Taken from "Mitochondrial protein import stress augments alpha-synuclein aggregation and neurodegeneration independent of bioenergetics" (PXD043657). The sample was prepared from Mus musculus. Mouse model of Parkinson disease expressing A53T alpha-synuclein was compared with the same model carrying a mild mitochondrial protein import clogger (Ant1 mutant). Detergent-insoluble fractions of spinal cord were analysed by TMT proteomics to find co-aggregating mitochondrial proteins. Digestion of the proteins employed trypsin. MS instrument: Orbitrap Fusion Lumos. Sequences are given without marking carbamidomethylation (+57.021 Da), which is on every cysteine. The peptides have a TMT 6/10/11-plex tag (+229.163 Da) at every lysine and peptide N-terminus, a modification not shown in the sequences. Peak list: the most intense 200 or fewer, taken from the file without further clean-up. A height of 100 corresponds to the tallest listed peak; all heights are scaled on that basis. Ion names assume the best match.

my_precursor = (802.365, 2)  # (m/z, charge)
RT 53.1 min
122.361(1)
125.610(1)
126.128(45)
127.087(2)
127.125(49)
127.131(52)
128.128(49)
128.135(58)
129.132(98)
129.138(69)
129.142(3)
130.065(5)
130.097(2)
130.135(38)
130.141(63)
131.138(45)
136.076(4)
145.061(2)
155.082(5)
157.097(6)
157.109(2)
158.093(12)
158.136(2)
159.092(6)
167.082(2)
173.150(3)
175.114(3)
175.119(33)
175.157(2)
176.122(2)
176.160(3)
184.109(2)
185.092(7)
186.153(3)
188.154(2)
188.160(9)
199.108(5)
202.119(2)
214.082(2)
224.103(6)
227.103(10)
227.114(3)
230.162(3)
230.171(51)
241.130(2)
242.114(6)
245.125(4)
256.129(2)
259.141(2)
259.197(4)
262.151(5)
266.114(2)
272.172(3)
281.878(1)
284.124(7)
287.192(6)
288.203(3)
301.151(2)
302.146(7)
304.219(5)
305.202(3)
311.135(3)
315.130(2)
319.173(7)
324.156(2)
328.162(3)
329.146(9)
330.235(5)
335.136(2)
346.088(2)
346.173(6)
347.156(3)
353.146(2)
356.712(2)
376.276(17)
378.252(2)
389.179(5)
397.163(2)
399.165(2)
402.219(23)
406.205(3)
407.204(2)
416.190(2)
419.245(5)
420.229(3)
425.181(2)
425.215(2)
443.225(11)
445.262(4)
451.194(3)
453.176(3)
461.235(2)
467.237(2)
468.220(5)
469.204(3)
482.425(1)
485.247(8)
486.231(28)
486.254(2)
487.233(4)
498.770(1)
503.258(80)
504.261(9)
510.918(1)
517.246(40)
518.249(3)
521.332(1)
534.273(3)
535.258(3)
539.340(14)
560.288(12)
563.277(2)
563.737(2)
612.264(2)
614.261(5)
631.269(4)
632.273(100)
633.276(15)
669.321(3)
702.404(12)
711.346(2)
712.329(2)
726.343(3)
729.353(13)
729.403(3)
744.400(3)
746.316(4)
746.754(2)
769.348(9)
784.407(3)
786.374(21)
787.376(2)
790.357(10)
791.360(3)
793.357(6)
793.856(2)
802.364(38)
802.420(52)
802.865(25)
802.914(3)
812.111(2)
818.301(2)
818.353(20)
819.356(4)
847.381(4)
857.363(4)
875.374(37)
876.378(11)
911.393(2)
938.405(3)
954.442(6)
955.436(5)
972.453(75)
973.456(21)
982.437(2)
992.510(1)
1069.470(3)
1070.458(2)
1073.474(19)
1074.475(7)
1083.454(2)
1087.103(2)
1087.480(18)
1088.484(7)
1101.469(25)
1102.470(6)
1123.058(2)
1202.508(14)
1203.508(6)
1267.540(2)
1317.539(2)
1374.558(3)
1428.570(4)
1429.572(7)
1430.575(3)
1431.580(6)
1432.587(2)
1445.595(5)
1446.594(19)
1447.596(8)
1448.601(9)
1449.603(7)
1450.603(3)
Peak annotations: y1 = 175.12; y2 = 262.15; y3 = 319.17; y4 = 406.21; y5 = 503.26; y7 = 729.35; y8 = 786.37; y9 = 972.45; y10 = 1087.48; y11 = 1202.51; y12 = 1317.54; b1 = 287.19; b2 = 402.22; b3 = 517.25; b4 = 632.27; b5 = 818.35; b6 = 875.37; b8 = 1101.47; y1-H2O = 157.11; y1-NH3 = 158.09; y2-NH3 = 245.13; y3-NH3 = 302.15; y4-NH3 = 389.18; y5-H2O = 485.25; y5-NH3 = 486.23; y7-H2O = 711.35; y7-NH3 = 712.33; y8-NH3 = 769.35; y9-H2O = 954.44; y10-H2O = 1069.47; y10-NH3 = 1070.46; b4-H2O = 614.26; b6-H2O = 857.36; b8-H2O = 1083.45; b10-H2O = 1267.54; a1 = 259.20; a5 = 790.36; a6 = 847.38; a8 = 1073.47; parent-H2O^2 = 793.36; parent^2 = 802.36; int(GP-CO) = 127.09; int(SG) = 145.06; int(GP) = 155.08; int(PS-CO) = 157.10; int(PS-H2O) = 167.08; int(PS) = 185.09; int(PE-CO) = 199.11; int(PSG-H2O) = 224.10; int(PE) = 227.10; int(PSG) = 242.11; int(GPE-H2O) = 266.11; int(GPE) = 284.12; int(PEP) = 324.16; int(PSGS) = 329.15; int(DDD) = 346.09; Imm-W = 159.09; intact tag = 230.17; tag reporter = 126.13; tag reporter = 127.13; tag reporter = 127.13; tag reporter = 128.13; tag reporter = 128.14; tag reporter = 129.13; tag reporter = 129.14; tag reporter = 129.14; tag reporter = 130.14; tag reporter = 130.14; tag reporter = 131.14; y1 isotope = 176.12; y5-H2O isotope = 486.25; y5-NH3 isotope = 487.23; y5 isotope = 504.26; b3 isotope = 518.25; b4 isotope = 633.28; y8 isotope = 787.38; a5 isotope = 791.36; parent-H2O^2 isotope = 793.86; parent^2 isotope = 802.87; b5 isotope = 819.36; b6 isotope = 876.38; y9 isotope = 973.46; a8 isotope = 1074.48; y10 isotope = 1088.48; b8 isotope = 1102.47; y11 isotope = 1203.51
Peptide: GDDDWGPEPSGSR
Match probability: 0.99
Share of listed intensity explained: 79%; Backbone bonds with an ion: 11 of 12; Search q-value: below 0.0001; Source protein: Protein-glutamine gamma-glutamyltransferase K (Tgm1, Q9JLF6); Residues: 60-72; Organism: Mus musculus; Measured neutral mass: 1602.715 Da; Order taken from the database: P7-E8